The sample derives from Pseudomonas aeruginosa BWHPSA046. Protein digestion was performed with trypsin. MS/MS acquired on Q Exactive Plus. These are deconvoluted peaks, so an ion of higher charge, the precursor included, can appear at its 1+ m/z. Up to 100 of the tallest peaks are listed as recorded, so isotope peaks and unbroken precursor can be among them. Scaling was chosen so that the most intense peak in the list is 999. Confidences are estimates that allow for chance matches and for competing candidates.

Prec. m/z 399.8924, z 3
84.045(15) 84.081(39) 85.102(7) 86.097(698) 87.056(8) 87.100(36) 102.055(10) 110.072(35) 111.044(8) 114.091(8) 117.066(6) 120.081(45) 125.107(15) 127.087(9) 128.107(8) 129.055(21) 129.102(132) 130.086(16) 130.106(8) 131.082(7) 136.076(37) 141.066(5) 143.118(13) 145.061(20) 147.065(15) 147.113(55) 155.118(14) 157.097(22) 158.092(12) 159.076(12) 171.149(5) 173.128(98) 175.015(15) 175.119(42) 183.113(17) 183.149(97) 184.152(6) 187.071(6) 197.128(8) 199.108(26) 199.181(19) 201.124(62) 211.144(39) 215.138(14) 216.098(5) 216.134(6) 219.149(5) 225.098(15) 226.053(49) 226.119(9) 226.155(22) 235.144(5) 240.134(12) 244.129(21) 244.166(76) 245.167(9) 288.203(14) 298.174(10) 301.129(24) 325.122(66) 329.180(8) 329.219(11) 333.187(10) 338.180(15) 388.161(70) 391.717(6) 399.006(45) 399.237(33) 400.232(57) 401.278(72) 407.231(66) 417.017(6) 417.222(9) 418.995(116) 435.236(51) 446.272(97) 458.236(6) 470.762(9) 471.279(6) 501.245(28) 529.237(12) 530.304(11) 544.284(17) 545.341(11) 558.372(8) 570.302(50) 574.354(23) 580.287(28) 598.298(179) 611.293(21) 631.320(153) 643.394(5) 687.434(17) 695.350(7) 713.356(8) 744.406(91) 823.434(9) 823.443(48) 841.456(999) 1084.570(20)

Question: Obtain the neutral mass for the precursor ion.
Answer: Neutral mass = 3 × (m/z − 1.00728) = 1196.655 Da.

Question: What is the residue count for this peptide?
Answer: The peptide has 11 residues.

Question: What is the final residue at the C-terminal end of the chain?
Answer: Lysine, i.e. K.

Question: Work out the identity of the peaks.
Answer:
84.08 immonium K-17
86.10 immonium L/I
87.10 immonium L/I M+1
110.07 immonium H
117.07 internal SG-28
129.10 y1-18
130.09 y1-17
130.11 y1-18 M+1
136.08 immonium Y
145.06 internal SG
147.11 y1
157.10 internal GV
173.13 a2
183.11 b2-18
183.15 internal PL-28
184.15 internal PL-28 M+1
197.13 internal VP
201.12 b2
211.14 internal PL
225.10 internal SH
226.12 internal SGV-18
226.16 y2-18
240.13 b3-18
244.13 internal SGV
244.17 y2
245.17 y2 M+1
298.17 internal PLS
301.13 internal HY
333.19 y9^3+
338.18 internal LSH
388.16 internal SHY
407.23 y3
435.24 internal PLSH
470.76 y8^2+
501.25 internal LSHY
544.28 y4
598.30 internal PLSHY
631.32 y5
695.35 internal PLSHYP
744.41 y6
823.44 y7-18
841.46 y7
1084.57 y10

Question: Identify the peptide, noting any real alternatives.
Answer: LSGVPLSHYPK (confidence 99%)